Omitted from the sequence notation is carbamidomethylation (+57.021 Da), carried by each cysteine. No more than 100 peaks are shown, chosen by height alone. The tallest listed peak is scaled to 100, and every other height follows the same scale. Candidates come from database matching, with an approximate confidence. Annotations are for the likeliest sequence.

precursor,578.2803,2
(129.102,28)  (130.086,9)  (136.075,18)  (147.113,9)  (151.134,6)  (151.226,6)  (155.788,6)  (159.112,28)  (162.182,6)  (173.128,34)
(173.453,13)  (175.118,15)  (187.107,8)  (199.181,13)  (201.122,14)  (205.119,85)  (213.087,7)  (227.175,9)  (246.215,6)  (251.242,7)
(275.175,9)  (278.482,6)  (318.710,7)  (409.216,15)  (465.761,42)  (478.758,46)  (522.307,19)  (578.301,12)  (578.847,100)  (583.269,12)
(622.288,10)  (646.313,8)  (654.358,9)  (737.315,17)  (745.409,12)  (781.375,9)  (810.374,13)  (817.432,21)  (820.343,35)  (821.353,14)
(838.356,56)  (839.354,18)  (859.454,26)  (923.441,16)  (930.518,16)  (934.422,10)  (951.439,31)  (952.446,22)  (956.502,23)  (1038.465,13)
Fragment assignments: 136.075 immonium Y, 187.107 y2-H2O, 205.119 y2, 622.288 b5, 737.315 b6, 820.343 b7-H2O, 821.353 b7-H2O iso1, 838.356 b7, 839.354 b7 iso1, 923.441 a8, 934.422 b8-NH3, 951.439 b8, 952.446 b8 iso1, 1038.465 b9
Hits:
1. KYSNEDTLSV (99%)
Mods: none; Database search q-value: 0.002; Protein's organism: Homo sapiens; Observed mass: 1154.546 Da; Termini: one end was not made by the enzyme; Residues the ladder does not order: K1-E5

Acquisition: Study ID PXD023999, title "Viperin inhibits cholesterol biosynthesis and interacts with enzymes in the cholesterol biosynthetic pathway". The sample was sourced from Homo sapiens. The study asks how the antiviral protein viperin affects cholesterol biosynthesis and which proteins it binds. FLAG-tagged viperin or empty vector was expressed in HEK293T cells, and anti-FLAG immunoprecipitates were analysed by label-free proteomics in triplicate to define the viperin interactome. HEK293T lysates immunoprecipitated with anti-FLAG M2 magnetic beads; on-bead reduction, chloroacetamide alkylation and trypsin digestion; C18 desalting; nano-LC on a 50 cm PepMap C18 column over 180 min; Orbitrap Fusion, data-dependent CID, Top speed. Conditions of this sample: strain: HEK293T; material: cells; genotype: 3x-FLAG empty vector; treatment: anti-FLAG pull-down; extract: anti-FLAG immunoprecipitation. The protein sample was treated with trypsin for digestion. MS/MS on Orbitrap Fusion, fragmentation by HCD.